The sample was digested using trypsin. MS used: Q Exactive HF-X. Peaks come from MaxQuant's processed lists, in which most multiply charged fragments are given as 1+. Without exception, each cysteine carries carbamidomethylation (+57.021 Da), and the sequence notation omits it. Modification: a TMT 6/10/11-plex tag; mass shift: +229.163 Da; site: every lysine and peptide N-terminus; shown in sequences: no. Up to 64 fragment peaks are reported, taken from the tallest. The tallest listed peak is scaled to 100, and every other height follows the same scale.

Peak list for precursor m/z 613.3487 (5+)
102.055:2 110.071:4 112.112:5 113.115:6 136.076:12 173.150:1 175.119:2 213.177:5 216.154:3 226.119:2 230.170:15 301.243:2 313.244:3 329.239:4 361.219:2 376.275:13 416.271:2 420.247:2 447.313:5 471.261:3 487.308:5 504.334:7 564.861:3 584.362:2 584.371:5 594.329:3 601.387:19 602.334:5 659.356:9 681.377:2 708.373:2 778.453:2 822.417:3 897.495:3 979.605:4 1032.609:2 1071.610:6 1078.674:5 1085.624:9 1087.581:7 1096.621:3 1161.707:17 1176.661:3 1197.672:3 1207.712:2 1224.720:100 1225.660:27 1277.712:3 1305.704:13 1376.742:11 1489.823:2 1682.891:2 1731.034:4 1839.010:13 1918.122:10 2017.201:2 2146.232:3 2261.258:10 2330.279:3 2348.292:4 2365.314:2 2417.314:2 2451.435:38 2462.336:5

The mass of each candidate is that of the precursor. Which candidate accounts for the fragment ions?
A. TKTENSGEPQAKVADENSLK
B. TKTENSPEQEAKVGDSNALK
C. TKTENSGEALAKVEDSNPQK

TKTENSGEALAKVEDSNPQK (C). The matched b and y ions number 4 for A, 2 for B and 14 for C.

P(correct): 0.99
Fragment assignments:
E immonium 102.06
whole tag 230.17
y_1 376.28
y_2-NH3 487.31
y_2 504.33
y_3-NH3 584.36
y_3 601.39
b_5 1032.61
b_7 1176.66
a_8 1277.71
b_8 1305.70
b_9 1376.74
b_10 1489.82
b_12 1918.12
b_13 2017.20
b_14 2146.23
b_15 2261.26
b_16-H2O 2330.28
b_16 2348.29
b_17 2462.34